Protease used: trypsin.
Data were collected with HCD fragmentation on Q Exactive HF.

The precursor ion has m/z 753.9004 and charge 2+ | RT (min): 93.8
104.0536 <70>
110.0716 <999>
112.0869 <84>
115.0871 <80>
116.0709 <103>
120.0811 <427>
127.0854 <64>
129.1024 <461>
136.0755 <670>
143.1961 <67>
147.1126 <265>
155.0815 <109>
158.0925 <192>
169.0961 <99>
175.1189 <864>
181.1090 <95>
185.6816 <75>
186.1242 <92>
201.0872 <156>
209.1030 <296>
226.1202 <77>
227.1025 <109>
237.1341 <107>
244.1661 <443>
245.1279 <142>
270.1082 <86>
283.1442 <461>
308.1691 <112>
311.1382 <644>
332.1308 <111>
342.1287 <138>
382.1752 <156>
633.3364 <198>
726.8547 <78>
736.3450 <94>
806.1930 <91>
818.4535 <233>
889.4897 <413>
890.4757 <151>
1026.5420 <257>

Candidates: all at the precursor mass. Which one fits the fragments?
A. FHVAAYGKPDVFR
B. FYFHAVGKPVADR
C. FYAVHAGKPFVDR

FYAVHAGKPFVDR, option C. The number of matched b and y ions is 3 for A, 2 for B and 7 for C.

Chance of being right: 99%
Ions assigned: 110.0716 imm(H); 112.0869 imm(R-NH3); 120.0811 imm(F); 136.0755 imm(Y); 158.0925 y1-NH3; 175.1189 y1; 181.1090 int(HA-CO); 186.1242 int(GK); 209.1030 int(HA); 237.1341 int(VH); 245.1279 int(PF); 283.1442 a2; 308.1691 int(AVH); 311.1382 b2; 382.1752 b3; 633.3364 y5; 818.4535 y7; 889.4897 y8; 1026.5420 y9